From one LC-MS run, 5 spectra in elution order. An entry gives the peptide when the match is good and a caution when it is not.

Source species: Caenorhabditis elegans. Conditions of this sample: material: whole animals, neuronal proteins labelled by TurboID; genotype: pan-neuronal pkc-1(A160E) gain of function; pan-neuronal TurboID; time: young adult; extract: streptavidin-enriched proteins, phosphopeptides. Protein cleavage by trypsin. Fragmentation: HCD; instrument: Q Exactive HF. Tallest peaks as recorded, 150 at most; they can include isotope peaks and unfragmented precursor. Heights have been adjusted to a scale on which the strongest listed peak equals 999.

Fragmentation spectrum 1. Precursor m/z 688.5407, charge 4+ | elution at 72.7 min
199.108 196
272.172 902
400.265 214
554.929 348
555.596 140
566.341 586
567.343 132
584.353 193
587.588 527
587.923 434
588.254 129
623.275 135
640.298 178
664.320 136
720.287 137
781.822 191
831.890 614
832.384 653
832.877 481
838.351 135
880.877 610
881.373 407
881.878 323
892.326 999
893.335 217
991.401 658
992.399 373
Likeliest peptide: KMEDSEDGVPTYC[Carbamidomethyl]SNDMKPS[Phospho]PKR
Probability: 90%
Mods: carbamidomethylation on C13 and phosphorylation on S20 | Molecular formula: C109H176N31O44PS3 | Intensity explained: 68%
Ion assignments: internal-PT = 199.108, y_3 = 400.265, y_5-H3PO4 = 566.341, y_5-H3PO4 13C = 567.343, y_14^3 = 587.588, y_14^3 13C = 587.923, y_14^3 13C2 = 588.254, y_5 = 664.320, b_6 = 720.287, y_12^2 = 781.822, y_14-H3PO4^2 = 831.890, y_14^2 = 880.877, y_14^2 13C = 881.373, y_14^2 13C2 = 881.878, b_8 = 892.326, b_8 13C = 893.335, b_9 = 991.401, b_9 13C = 992.399

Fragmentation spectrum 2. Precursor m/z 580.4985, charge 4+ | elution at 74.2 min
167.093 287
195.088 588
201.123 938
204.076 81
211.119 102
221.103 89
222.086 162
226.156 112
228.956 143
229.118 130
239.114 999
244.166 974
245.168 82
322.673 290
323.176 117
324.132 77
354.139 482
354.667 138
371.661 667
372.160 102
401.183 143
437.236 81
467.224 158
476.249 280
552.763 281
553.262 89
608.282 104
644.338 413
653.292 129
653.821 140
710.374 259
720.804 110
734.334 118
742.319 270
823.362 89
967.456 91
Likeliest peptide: THDLEGTSFEHGEHPAYS[Phospho]PK
Probability: 99%
Mods: phosphorylation on S18 | Molecular formula: C98H140N27O37P | Intensity explained: 87%
Ion assignments: internal-HG-CO = 167.093, internal-HG = 195.088, internal-DL-CO = 201.123, a_2 = 211.119, b_2-H2O = 221.103, y_2-H2O = 226.156, internal-DL = 229.118, b_2 = 239.114, y_2 = 244.166, y_2 13C = 245.168, y_6-H3PO4^2 = 322.673, y_6-H3PO4^2 13C = 323.176, internal-EHG = 324.132, b_3 = 354.139, y_6^2 = 371.661, y_6^2 13C = 372.160, b_4 = 467.224, y_4-H3PO4 = 476.249, y_10-H3PO4^2 = 552.763, y_10-H3PO4^2 13C = 553.262, y_6-H3PO4 = 644.338, b_6 = 653.292, b_13^2 = 720.804, y_13-H3PO4^2 = 734.334, y_6 = 742.319, b_8-H2O = 823.362, y_9-H3PO4 = 967.456

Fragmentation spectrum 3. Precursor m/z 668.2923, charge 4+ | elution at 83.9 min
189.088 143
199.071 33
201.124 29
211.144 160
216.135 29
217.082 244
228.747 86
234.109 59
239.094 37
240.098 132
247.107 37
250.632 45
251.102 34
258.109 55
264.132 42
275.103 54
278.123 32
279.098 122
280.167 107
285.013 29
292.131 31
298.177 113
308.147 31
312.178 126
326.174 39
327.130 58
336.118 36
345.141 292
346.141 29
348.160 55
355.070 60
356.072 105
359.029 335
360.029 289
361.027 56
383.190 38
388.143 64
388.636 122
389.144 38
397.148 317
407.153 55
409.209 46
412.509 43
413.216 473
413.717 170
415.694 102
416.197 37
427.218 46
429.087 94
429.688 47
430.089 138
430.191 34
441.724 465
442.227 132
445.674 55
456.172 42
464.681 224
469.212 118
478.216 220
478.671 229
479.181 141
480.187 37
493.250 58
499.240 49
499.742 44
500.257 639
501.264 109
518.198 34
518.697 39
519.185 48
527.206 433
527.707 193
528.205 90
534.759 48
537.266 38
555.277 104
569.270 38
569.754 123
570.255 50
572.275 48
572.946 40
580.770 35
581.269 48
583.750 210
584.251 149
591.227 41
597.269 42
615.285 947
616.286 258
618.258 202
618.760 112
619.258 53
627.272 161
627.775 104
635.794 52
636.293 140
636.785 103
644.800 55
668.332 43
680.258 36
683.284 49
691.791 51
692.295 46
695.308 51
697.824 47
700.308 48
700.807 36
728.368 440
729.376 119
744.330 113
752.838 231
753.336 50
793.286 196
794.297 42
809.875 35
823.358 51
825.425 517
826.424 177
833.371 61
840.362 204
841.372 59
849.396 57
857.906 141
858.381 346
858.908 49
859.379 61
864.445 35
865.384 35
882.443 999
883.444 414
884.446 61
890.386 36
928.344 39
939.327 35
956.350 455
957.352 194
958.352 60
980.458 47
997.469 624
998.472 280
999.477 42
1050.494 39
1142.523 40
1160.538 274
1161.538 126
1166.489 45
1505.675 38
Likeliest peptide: KS[Phospho]SAHSDYPISEQYDGPLDSTHR
Probability: 55%
Other candidates: KSS[Phospho]AHSDYPISEQYDGPLDSTHR (40%)
The peaks do not settle the modification site.
Ion assignments, assuming the first: internal-ST = 189.088, internal-SE-H2O = 199.071, internal-IS = 201.124, internal-PI = 211.144, internal-SE = 217.082, internal-EQ-H2O = 240.098, y_4^2 = 250.632, internal-DY-CO = 251.102, internal-EQ = 258.109, internal-QY-CO = 264.132, internal-DY = 279.098, internal-PIS-H2O = 280.167, internal-QY = 292.131, internal-PIS = 298.177, y_5^2 = 308.147, y_2 = 312.178, internal-PLD = 326.174, internal-SEQ-H2O = 327.130, internal-YDG = 336.118, internal-SEQ = 345.141, internal-SEQ 13C = 346.141, b_7-H3PO4^2 = 348.160, internal-DGPL = 383.190, b_7-H2O^2 = 388.143, b_7-NH3^2 = 388.636, b_7^2 = 397.148, internal-QYD = 407.153, y_7^2 = 413.216, y_7^2 13C = 413.717, internal-PISE = 427.218, b_8-H3PO4^2 = 429.688, b_8-H3PO4^2 13C = 430.191, y_8^2 = 441.724, y_8^2 13C = 442.227, b_9-H3PO4^2 = 478.216, b_5-H3PO4 = 493.250, y_9^2 = 499.240, y_9^2 13C = 499.742, y_4 = 500.257, y_4 13C = 501.264, b_9-H2O^2 = 518.198, b_9-NH3^2 = 518.697, b_9^2 = 527.206, b_9^2 13C = 527.707, b_9^2 13C2 = 528.205, b_10-H3PO4^2 = 534.759, internal-PISEQ = 555.277, y_15^3 = 572.275, y_10^2 = 580.770, y_10^2 13C = 581.269, b_10^2 = 583.750, b_10^2 13C = 584.251, b_5 = 591.227, y_5-H2O = 597.269, y_5 = 615.285, y_5 13C = 616.286, b_11-H2O^2 = 618.258, b_11-H2O^2 13C = 618.760, b_11-H2O^2 13C2 = 619.258, y_11-H2O^2 = 635.794, y_11-NH3^2 = 636.293, y_11^2 = 644.800, b_12^2 = 691.791, b_12^2 13C = 692.295, b_7-H3PO4 = 695.308, y_6 = 728.368, y_6 13C = 729.376, y_13-NH3^2 = 744.330, y_13^2 = 752.838, y_13^2 13C = 753.336, b_7 = 793.286, b_7 13C = 794.297, y_7 = 825.425, y_7 13C = 826.424, y_15-NH3^2 = 849.396, y_15^2 = 857.906, b_8-H3PO4 = 858.381, b_8-H3PO4 13C = 859.379, y_8 = 882.443, y_8 13C = 883.444, y_8 13C2 = 884.446, b_8-NH3 = 939.327, b_8 = 956.350, b_8 13C = 957.352, b_8 13C2 = 958.352, y_9 = 997.469, y_9 13C = 998.472, y_9 13C2 = 999.477, y_10-H2O = 1142.523, y_10 = 1160.538, y_10 13C = 1161.538, b_10 = 1166.489

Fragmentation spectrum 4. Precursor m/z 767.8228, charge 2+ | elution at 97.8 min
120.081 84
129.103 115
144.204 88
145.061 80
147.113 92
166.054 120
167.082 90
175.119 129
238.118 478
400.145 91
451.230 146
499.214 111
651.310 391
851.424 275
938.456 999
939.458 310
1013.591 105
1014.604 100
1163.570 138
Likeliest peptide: SGEGS[Phospho]VSSLAEFER
Probability: 98%
Mods: phosphorylation on S5 | Molecular formula: C60H96N17O28P | Intensity explained: 70%
Ion assignments: Imm-F = 120.081, b_2 = 145.061, y_1 = 175.119, b_5-H3PO4 = 400.145, y_3 = 451.230, b_6-H3PO4 = 499.214, y_5 = 651.310, y_7 = 851.424, y_8 = 938.456, y_8 13C = 939.458, y_11-H3PO4 = 1163.570

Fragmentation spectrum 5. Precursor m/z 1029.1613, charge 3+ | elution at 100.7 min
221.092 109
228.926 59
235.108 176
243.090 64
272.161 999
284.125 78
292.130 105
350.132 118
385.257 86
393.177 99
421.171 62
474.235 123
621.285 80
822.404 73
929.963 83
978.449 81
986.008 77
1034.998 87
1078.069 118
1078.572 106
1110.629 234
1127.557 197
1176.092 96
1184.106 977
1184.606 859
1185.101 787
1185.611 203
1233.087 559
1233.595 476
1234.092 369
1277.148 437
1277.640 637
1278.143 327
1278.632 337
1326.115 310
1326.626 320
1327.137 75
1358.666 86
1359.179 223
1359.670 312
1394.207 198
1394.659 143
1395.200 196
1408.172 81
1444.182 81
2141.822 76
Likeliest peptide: SIAYGEPDALINYSQADS[Phospho]PSQKREPIR
Probability: 70%
Other candidates: SIAYGEPDALINYS[Phospho]QADSPSQKREPIR (15%)
The peaks do not settle the modification site.
Ion assignments, assuming the first: internal-YG = 221.092, internal-AY = 235.108, b_3 = 272.161, internal-GEP = 284.125, internal-AYG = 292.130, internal-YGE = 350.132, y_3 = 385.257, internal-AYGE = 421.171, b_5-H2O = 474.235, b_6 = 621.285, y_16^2 = 978.449, y_17-H3PO4^2 = 986.008, y_17^2 = 1034.998, y_19-H3PO4^2 = 1078.069, y_19-H3PO4^2 13C = 1078.572, y_9 = 1110.629, y_21-H3PO4^2 = 1184.106, y_21-H3PO4^2 13C = 1184.606, y_21-H3PO4^2 13C2 = 1185.101, y_21-H3PO4^2 13C3 = 1185.611, y_21^2 = 1233.087, y_21^2 13C = 1233.595, y_21^2 13C2 = 1234.092, y_23-H3PO4^2 = 1277.148, y_23-H3PO4^2 13C = 1277.640, y_23-H3PO4^2 13C2 = 1278.143, y_23^2 = 1326.115, y_23^2 13C = 1326.626, y_23^2 13C2 = 1327.137, y_24-H3PO4^2 = 1358.666, y_24-H3PO4^2 13C = 1359.179, y_24-H3PO4^2 13C2 = 1359.670, y_25-H3PO4^2 = 1394.207